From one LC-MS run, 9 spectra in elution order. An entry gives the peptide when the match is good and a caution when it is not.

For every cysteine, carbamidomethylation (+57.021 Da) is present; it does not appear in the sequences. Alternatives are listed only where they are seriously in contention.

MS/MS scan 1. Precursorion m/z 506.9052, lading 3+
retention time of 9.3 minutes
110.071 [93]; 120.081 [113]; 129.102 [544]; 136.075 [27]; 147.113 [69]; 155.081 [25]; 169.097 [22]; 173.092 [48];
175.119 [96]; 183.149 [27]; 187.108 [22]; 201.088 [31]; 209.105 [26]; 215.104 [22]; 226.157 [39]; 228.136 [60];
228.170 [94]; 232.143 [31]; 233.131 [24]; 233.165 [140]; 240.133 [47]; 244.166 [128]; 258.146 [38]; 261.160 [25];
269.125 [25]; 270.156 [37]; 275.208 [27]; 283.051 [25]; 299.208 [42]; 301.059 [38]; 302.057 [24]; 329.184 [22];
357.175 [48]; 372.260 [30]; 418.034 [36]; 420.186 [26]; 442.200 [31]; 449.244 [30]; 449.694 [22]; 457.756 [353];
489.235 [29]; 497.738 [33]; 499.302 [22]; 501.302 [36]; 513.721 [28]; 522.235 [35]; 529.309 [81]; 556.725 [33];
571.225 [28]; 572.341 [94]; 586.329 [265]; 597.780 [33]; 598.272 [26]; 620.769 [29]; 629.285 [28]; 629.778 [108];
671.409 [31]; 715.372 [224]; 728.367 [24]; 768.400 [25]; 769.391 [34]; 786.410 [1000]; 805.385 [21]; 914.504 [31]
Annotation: 110.071 -> H immonium, 120.081 -> F immonium, 129.102 -> y_1-18, 147.113 -> y_1, 233.165 -> a_2, 261.160 -> b_2, 275.208 -> y_2, 420.186 -> y_11^3, 499.302 -> y_4, 620.769 -> y_11-18^2, 629.778 -> y_11^2, 728.367 -> y_6
ID: IFP(+15.99)GNMDNN(+0.98)SHKK 0.30; or IFPGNM(+15.99)DNN(+0.98)SHKK 0.15; or IFPGNM(+15.99)DN(+0.98)NSHKK 0.05; or something unlisted 0.50

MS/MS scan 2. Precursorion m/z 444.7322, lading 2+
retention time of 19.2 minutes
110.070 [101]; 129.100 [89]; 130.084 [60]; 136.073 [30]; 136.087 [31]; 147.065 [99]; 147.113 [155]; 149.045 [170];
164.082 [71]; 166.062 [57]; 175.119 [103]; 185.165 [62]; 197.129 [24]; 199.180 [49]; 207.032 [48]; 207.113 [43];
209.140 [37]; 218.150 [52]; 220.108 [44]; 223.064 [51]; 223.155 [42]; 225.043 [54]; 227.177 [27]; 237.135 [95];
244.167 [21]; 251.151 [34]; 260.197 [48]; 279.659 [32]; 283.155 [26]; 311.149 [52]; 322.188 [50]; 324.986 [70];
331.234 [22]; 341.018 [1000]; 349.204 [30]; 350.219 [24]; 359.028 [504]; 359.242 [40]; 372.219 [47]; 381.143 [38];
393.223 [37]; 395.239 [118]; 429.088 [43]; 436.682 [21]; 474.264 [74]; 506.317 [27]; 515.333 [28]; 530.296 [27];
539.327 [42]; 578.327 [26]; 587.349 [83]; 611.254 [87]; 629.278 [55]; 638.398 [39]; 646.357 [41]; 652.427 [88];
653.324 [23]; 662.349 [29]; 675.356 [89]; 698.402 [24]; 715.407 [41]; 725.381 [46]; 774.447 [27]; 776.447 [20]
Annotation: 110.070 -> H immonium, 130.084 -> y_1-17, 136.087 -> a_1, 147.113 -> y_1, 164.082 -> b_1, 260.197 -> y_2, 283.155 -> a_2, 311.149 -> b_2, 611.254 -> b_6-18, 725.381 -> y_7
ID: (+26.02)-HFSSGSIK 0.45; or something unlisted 0.55

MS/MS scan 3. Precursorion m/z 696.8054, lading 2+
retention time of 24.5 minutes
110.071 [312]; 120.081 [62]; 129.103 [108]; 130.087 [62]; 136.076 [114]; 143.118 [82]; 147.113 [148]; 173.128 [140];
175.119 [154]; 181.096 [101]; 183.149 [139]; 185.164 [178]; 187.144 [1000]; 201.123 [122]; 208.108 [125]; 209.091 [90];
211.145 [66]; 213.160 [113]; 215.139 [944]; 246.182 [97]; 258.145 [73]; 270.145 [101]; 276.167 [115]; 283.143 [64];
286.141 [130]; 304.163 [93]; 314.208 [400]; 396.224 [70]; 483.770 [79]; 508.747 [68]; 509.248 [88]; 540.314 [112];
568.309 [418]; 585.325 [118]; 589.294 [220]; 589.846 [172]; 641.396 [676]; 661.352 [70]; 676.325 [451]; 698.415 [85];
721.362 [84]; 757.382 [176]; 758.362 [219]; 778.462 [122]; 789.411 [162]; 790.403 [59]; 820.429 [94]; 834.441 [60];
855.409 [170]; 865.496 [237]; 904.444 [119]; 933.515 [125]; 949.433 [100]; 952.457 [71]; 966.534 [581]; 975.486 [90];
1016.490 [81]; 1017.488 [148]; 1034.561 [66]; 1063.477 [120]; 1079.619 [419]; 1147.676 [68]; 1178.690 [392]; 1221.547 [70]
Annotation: 175.119 -> y_1, 276.167 -> y_2, 589.294 -> y_5, 676.325 -> y_6, 789.411 -> y_7, 949.433 -> y_8, 1063.477 -> y_9
ID: NSQNCISPSETR 0.90
Explained intensity: 11%
Bonds covered: 7 of 11
Protein's organism: Bos taurus
Residues the ladder does not order: N1-Q3, P8-E10

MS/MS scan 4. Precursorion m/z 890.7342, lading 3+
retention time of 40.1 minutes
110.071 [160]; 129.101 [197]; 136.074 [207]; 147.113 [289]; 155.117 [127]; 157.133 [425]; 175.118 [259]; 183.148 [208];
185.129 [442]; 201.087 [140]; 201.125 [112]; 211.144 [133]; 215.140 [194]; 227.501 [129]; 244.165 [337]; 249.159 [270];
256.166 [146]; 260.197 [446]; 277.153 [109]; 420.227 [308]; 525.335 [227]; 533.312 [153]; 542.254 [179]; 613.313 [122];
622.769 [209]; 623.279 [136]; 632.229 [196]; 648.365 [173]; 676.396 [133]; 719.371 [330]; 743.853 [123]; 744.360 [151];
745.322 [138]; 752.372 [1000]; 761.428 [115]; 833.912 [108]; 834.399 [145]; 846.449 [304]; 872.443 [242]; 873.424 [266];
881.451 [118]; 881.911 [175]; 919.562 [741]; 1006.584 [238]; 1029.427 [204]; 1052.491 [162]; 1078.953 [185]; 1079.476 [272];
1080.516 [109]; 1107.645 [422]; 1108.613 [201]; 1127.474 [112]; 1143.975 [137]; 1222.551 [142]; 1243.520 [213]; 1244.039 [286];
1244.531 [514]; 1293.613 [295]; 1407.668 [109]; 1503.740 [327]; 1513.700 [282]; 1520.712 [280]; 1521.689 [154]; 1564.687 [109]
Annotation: 129.101 -> y_1-18, 147.113 -> y_1, 157.133 -> a_2, 185.129 -> b_2, 256.166 -> b_3, 613.313 -> b_6, 745.322 -> y_13-18^2, 1029.427 -> y_18^2, 1052.491 -> y_9, 1078.953 -> y_19^2, 1243.520 -> y_22^2, 1564.687 -> y_14
ID: ALAEEVEVQDGPNEDGEMFMRPGK with a sodium ion in place of a proton (+21.982 Da); the site is not settled 0.40; or something unlisted 0.60

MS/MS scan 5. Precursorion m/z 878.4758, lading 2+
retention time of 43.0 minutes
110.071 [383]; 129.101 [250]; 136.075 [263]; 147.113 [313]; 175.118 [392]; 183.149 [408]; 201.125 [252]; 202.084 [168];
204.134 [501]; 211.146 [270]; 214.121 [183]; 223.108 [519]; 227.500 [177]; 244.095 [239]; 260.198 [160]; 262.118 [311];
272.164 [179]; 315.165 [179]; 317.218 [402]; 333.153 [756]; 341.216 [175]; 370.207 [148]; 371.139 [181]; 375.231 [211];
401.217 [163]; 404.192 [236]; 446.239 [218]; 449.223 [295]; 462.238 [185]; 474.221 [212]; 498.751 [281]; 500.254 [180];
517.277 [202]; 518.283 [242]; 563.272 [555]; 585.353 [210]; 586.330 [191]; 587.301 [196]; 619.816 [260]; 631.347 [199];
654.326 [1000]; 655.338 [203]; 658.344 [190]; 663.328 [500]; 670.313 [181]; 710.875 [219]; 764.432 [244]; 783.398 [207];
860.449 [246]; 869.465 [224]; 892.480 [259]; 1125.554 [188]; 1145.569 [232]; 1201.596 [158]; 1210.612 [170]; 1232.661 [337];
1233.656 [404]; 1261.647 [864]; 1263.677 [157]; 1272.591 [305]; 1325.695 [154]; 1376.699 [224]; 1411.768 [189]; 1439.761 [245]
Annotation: 110.071 -> H immonium, 129.101 -> y_1-18, 147.113 -> y_1, 204.134 -> y_2, 317.218 -> y_3, 449.223 -> b_7^2, 498.751 -> b_8^2, 563.272 -> b_9^2, 619.816 -> b_10^2, 654.326 -> b_11-18^2, 663.328 -> b_11^2, 670.313 -> b_5, 710.875 -> b_12-18^2, 783.398 -> b_6, 869.465 -> p-17^2, 1125.554 -> b_9
ID: RDFNHINVELSLLGK as its M+1 isotope 0.35; or something unlisted 0.65

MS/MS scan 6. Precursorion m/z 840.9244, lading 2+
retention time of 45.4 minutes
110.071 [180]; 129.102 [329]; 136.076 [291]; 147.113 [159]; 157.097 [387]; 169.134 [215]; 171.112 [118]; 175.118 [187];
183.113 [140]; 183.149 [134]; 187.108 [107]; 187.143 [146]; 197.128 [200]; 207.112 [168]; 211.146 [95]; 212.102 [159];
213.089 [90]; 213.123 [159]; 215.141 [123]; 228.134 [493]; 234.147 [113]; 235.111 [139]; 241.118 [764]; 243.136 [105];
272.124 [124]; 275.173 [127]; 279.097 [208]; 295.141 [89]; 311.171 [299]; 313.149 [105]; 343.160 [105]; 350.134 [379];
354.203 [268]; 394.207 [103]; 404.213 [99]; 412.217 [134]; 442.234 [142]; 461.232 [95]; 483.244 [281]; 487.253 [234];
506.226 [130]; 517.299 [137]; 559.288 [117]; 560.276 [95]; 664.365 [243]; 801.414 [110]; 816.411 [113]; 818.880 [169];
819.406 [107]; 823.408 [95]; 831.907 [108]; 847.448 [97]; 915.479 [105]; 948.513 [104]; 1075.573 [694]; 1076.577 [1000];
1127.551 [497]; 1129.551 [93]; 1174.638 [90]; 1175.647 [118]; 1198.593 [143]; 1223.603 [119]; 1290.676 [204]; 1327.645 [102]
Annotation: 129.102 -> a_2, 136.076 -> Y immonium, 147.113 -> y_1, 157.097 -> b_2, 228.134 -> b_3, 275.173 -> y_2, 350.134 -> AYD internal, 404.213 -> y_3, 506.226 -> b_5, 517.299 -> y_4, 560.276 -> PN(+0.98)TVF internal, 664.365 -> y_5, 831.907 -> p-18^2, 847.448 -> y_7-17, 1076.577 -> y_9, 1175.647 -> y_10, 1290.676 -> y_11
ID: GVAYDVPN(+0.98)TVFLEQK 0.95
Explained intensity: 35%
Bonds covered: 10 of 14
Protein's organism: Bos taurus
Residues the ladder does not order: G1-V2, P7-V10

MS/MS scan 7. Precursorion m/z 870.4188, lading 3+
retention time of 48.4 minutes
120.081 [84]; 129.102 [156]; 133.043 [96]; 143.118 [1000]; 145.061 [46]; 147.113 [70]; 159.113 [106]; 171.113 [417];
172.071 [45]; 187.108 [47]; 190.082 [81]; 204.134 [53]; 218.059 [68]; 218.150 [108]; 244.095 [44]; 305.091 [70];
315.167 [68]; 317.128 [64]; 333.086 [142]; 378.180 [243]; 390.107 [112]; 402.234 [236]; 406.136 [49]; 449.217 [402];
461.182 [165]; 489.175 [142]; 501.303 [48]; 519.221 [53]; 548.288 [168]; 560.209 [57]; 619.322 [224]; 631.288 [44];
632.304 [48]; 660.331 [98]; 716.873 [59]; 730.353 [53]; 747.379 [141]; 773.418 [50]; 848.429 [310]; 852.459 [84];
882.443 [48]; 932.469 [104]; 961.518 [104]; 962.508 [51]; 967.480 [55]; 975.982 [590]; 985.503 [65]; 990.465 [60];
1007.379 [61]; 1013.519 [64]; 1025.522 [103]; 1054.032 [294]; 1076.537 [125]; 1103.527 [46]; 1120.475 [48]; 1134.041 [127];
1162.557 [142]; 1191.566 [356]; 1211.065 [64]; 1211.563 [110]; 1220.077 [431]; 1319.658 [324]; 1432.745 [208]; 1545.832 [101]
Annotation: 129.102 -> y_1-18, 133.043 -> C(cam) immonium, 143.118 -> a_2, 147.113 -> y_1, 159.113 -> VS-28 internal, 171.113 -> b_2, 187.108 -> VS internal, 218.059 -> GC internal, 218.150 -> y_2, 317.128 -> CGV internal, 333.086 -> N(+0.98)GC internal, 378.180 -> y_3, 390.107 -> N(+0.98)GCG internal, 406.136 -> SCSA internal, 449.217 -> y_4, 548.288 -> y_5, 560.209 -> b_6, 619.322 -> y_6, 660.331 -> y_12^2, 716.873 -> y_13^2, 730.353 -> y_7-17, 747.379 -> y_7, 773.418 -> y_14^2, 848.429 -> y_8, 852.459 -> y_16^2, 932.469 -> y_17^2, 961.518 -> y_9, 967.480 -> y_18-17^2, 975.982 -> y_18^2, 1025.522 -> y_19^2, 1054.032 -> y_20^2, 1076.537 -> y_10, 1134.041 -> y_21^2, 1162.557 -> y_22^2, 1191.566 -> y_11, 1211.065 -> y_23-18^2, 1211.563 -> y_23-17^2, 1220.077 -> y_23^2, 1319.658 -> y_12, 1432.745 -> y_13, 1545.832 -> y_14
ID: AVN(+0.98)GCGVSCSALLKDDITQAVACAK 0.98
Explained intensity: 82%
Bonds covered: 22 of 24
Residues the ladder does not order: A1-V2, S10-A11

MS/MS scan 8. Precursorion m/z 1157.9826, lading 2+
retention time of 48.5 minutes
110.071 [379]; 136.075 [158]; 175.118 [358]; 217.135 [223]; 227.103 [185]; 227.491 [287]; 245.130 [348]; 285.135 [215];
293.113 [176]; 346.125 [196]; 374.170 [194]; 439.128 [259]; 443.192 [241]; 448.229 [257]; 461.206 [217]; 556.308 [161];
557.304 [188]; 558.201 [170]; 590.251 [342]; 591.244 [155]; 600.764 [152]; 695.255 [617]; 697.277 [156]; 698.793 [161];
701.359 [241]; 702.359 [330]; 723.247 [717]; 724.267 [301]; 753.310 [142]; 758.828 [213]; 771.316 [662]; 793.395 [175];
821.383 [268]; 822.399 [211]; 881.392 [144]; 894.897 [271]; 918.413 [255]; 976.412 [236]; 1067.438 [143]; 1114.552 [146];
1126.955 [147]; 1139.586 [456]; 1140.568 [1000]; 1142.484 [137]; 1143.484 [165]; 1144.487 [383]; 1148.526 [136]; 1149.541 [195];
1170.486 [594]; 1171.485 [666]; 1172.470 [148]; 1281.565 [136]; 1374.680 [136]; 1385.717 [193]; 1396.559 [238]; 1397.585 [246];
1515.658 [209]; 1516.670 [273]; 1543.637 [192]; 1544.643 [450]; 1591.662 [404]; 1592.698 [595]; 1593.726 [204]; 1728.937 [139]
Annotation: 110.071 -> H immonium, 136.075 -> Y immonium, 293.113 -> y_2-18, 346.125 -> SEE internal, 374.170 -> PEF internal, 439.128 -> b_3, 448.229 -> PGVGH internal, 461.206 -> PFSE internal, 698.793 -> b_12^2, 723.247 -> b_5, 753.310 -> y_6-18, 771.316 -> y_6, 976.412 -> b_8, 1142.484 -> a_10, 1143.484 -> a_10+i, 1144.487 -> y_9, 1170.486 -> b_10, 1171.485 -> b_10+i, 1281.565 -> y_10, 1396.559 -> b_12, 1515.658 -> a_13, 1516.670 -> a_13+i, 1543.637 -> b_13, 1544.643 -> b_13+i
ID: YCDFHPGVGHPEFPFSEEY as its M+1 isotope 0.85; or something unlisted 0.15
Explained intensity: 41%
Bonds covered: 7 of 18
Residues the ladder does not order: Y1-D3, F4-H5, P6-V8, P11-E12, P14-Y19

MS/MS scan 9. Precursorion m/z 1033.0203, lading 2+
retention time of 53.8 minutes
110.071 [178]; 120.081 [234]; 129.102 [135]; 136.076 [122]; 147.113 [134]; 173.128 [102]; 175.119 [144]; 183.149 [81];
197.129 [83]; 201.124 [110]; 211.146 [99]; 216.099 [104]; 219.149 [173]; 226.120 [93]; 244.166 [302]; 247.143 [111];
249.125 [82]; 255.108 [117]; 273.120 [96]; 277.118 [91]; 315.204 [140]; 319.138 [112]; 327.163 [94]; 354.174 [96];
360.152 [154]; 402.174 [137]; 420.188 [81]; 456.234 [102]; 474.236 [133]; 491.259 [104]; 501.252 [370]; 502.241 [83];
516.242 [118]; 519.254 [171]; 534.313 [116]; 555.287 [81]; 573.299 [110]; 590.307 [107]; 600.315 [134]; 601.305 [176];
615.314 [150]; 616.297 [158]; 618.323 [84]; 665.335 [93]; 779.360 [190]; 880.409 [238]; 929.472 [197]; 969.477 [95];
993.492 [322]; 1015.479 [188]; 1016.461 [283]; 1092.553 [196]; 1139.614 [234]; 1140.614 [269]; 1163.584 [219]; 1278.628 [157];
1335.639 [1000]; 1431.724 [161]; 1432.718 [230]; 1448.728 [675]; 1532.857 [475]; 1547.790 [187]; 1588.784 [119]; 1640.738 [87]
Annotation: 120.081 -> F immonium, 129.102 -> y_1-18, 136.076 -> Y immonium, 147.113 -> y_1, 244.166 -> y_2, 249.125 -> a_2, 277.118 -> b_2, 360.152 -> b_3-18, 516.242 -> b_5-18, 590.307 -> y_5, 615.314 -> b_6-18, 929.472 -> y_8, 1139.614 -> y_10, 1140.614 -> y_10+i, 1431.724 -> y_12, 1432.718 -> y_12+i
ID: EFTVGVYEPLPELSMQPK as its M+1 isotope 0.90
Explained intensity: 24%
Bonds covered: 7 of 17
Protein's organism: Bos taurus
Residues the ladder does not order: E1-F2, T3-V6, Y7-E8, P9-L10, P11-L13, S14-Q16

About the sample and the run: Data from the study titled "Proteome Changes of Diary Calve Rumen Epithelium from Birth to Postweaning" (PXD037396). Sample organism: Bos taurus. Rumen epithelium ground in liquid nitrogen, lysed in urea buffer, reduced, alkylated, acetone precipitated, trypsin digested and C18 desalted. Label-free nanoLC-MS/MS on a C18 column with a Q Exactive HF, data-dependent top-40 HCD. Recorded for this sample: strain: Holstein; material: rumen epithelium. Enzyme used for proteolysis: trypsin. Instrument = Q Exactive HF; fragmentation = HCD.